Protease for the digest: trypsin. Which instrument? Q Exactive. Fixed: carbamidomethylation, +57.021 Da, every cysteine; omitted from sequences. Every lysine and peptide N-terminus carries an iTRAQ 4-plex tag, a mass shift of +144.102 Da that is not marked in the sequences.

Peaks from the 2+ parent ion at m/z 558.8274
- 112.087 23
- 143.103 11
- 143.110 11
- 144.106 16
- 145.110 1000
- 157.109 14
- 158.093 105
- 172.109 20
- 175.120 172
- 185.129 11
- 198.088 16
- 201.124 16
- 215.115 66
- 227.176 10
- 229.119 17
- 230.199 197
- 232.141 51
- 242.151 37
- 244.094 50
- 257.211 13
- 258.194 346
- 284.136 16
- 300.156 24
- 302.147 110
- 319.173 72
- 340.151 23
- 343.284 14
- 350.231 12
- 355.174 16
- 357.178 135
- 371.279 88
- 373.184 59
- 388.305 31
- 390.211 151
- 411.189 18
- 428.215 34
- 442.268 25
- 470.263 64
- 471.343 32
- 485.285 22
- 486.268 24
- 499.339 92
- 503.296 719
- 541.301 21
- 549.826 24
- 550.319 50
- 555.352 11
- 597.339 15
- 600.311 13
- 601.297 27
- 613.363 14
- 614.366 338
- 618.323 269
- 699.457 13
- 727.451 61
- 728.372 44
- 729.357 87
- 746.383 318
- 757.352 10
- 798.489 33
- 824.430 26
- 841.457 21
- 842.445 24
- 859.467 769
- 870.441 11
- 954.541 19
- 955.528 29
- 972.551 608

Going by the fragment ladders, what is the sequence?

Precursor m/z 558.8274, charge 2+, neutral mass 1115.640 Da.

Series: y; read from: C-terminus; start: water plus a proton (19.018):
y1 175.120: +156.102 = R
y2 232.141: +57.021 = G
y3 319.173: +87.032 = S
y4 390.211: +71.038 = A
y5 503.296: +113.085 = L/I
y6 618.323: +115.027 = D
y7 746.383: +128.060 = Q
y8 859.467: +113.084 = L/I
Delta (MH+ - last y): 257.18 = L/I with the terminal +144.10

b ladder, read from the N-terminal end, beginning with a proton (1.007):
b1 258.194: +257.187 = L/I with the terminal +144.10
b2 371.279: +113.085 = L/I
b3 499.339: +128.060 = Q
b4 614.366: +115.027 = D
b5 727.451: +113.085 = L/I
b6 798.489: +71.038 = A
From the final b ion to the whole peptide (MH+ minus water): 300.15 = a stretch that the mass alone does not identify

Peptide: ILQDIASGR | calculated mass: 1115.642 Da. Caveat: nothing in these steps tells L from I.

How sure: confident
Annotation:
112.087,imm. R-NH3
145.110,whole tag
157.109,y1-H2O+
158.093,y1-NH3+
175.120,y1+
185.129,internal IA
201.124,internal DI-CO
215.115,y2-NH3+
229.119,internal DI
230.199,a1+
232.141,y2+
242.151,internal LQ
244.094,internal QD
258.194,b1+
300.156,internal DIA
302.147,y3-NH3+
319.173,y3+
343.284,a2+
357.178,internal LQD
371.279,b2+
373.184,y4-NH3+
390.211,y4+
428.215,internal QDIA
470.263,internal LQDI
471.343,a3+
485.285,y5-H2O+
486.268,y5-NH3+
499.339,b3+
503.296,y5+
549.826,precursor-H2O++
550.319,precursor-NH3++
597.339,b4-NH3+
600.311,y6-H2O+
601.297,y6-NH3+
614.366,b4+
618.323,y6+
699.457,a5+
727.451,b5+
728.372,y7-H2O+
729.357,y7-NH3+
746.383,y7+
798.489,b6+
841.457,y8-H2O+
842.445,y8-NH3+
859.467,y8+